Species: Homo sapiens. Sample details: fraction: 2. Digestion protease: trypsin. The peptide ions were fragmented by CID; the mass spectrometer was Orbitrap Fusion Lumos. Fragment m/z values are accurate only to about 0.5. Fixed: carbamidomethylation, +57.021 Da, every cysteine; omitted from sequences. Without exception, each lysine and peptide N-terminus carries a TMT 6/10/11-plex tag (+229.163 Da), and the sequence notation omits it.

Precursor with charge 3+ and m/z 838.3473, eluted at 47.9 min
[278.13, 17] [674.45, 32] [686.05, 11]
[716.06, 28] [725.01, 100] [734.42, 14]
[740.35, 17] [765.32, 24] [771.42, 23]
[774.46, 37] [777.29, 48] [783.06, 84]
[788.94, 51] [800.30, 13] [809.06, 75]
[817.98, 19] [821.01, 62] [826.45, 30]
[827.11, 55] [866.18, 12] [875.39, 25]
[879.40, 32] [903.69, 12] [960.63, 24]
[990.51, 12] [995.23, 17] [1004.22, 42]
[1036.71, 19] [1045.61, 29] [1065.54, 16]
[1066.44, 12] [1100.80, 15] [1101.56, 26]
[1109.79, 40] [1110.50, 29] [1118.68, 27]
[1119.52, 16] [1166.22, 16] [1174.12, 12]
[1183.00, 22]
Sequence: TQDDGEDENNTWNGNSTQQM, probable
PTMs: only the fixed ones
Molecular formula: C96[13C]4H150N29[15N]O44S
Calculated monoisotopic mass: 2512.0247 Da
Error: -1.9 ppm
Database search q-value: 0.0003
Source protein: UBX domain-containing protein 4 (UBXN4, Q92575)
Taxon: Homo sapiens
Observed mass: 2512.020 Da
Residues the ladder does not order: T1-E6, E8-N10, T17-Q18, Q19-M20
Peak assignments:
[278.13, 17] [y2] [674.45, 32] [b10^2] [686.05, 11] [?]
[716.06, 28] [b11-H2O^2] [725.01, 100] [b11^2] [734.42, 14] [?]
[740.35, 17] [?] [765.32, 24] [y7] [771.42, 23] [?]
[774.46, 37] [?] [777.29, 48] [?] [783.06, 84] [?]
[788.94, 51] [?] [800.30, 13] [?] [809.06, 75] [b12-H2O^2]
[817.98, 19] [b12^2] [821.01, 62] [?] [826.45, 30] [?]
[827.11, 55] [?] [866.18, 12] [?] [875.39, 25] [b6]
[879.40, 32] [y8] [903.69, 12] [b14^2] [960.63, 24] [b15^2]
[990.51, 12] [b7] [995.23, 17] [?] [1004.22, 42] [b16^2]
[1036.71, 19] [?] [1045.61, 29] [b17-H2O^2] [1065.54, 16] [y9]
[1066.44, 12] [y9 isotope] [1100.80, 15] [?] [1101.56, 26] [b8-H2O]
[1109.79, 40] [b18-H2O^2] [1110.50, 29] [?] [1118.68, 27] [b18^2]
[1119.52, 16] [?] [1166.22, 16] [?] [1174.12, 12] [?]
[1183.00, 22] [?]